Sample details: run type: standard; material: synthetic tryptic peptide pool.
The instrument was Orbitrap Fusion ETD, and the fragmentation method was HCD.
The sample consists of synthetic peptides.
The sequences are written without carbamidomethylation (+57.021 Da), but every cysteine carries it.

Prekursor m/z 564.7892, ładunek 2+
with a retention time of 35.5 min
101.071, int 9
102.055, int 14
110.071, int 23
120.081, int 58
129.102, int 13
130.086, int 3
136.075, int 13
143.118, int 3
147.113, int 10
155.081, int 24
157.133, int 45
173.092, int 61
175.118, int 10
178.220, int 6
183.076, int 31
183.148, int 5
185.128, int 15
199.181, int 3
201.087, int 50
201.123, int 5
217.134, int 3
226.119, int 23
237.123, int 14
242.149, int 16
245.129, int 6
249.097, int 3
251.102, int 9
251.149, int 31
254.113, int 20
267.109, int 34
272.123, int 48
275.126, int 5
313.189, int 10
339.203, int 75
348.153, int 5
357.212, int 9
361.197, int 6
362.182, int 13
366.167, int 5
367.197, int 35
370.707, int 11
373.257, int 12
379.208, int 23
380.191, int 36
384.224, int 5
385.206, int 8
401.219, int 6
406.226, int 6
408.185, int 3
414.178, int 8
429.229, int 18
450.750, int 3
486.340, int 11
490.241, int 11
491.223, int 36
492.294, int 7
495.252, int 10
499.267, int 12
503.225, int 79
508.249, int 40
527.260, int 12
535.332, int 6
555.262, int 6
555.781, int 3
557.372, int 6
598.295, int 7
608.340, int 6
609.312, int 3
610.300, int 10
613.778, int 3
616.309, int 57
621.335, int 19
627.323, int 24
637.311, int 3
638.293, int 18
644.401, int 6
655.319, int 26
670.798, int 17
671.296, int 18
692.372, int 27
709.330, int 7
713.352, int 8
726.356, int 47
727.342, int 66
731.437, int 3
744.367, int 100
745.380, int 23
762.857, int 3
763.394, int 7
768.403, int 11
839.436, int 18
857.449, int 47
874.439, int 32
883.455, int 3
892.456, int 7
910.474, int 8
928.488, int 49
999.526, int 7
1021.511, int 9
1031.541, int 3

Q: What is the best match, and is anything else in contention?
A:
1. EAAIQLHEFA (confidence 99%)

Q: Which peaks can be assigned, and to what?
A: 101.071 (immonium Q) | 102.055 (a(1)) | 110.071 (immonium H) | 120.081 (immonium F) | 157.133 (int. AI-CO) | 173.092 (a(2)) | 183.076 (b(2)-H2O) | 185.128 (int. AI) | 201.087 (b(2)) | 237.123 (y(2)) | 242.149 (int. IQ) | 249.097 (int. HE-H2O) | 251.149 (int. LH) | 254.113 (b(3)-H2O) | 267.109 (int. HE) | 272.123 (b(3)) | 313.189 (int. AIQ) | 348.153 (y(3)-H2O) | 357.212 (a(4)) | 362.182 (int. LHE-H2O) | 366.167 (y(3)) | 367.197 (b(4)-H2O) | 379.208 (int. QLH) | 380.191 (int. LHE) | 384.224 (int. AAIQ) | 385.206 (b(4)) | 414.178 (int. HEF) | 429.229 (y(7)++) | 492.294 (int. IQLH) | 495.252 (b(5)-H2O) | 503.225 (y(4)) | 508.249 (int. QLHE) | 527.260 (int. LHEF) | 555.781 (parent-H2O++) | 598.295 (y(5)-H2O) | 608.340 (b(6)-H2O) | 616.309 (y(5)) | 726.356 (y(6)-H2O) | 727.342 (y(6)-NH3) | 744.367 (y(6)) | 745.380 (y(6) iso1) | 839.436 (y(7)-H2O) | 857.449 (y(7)) | 874.439 (b(8)-H2O) | 892.456 (b(8)) | 910.474 (y(8)-H2O) | 928.488 (y(8)) | 999.526 (y(9)) | 1021.511 (b(9)-H2O)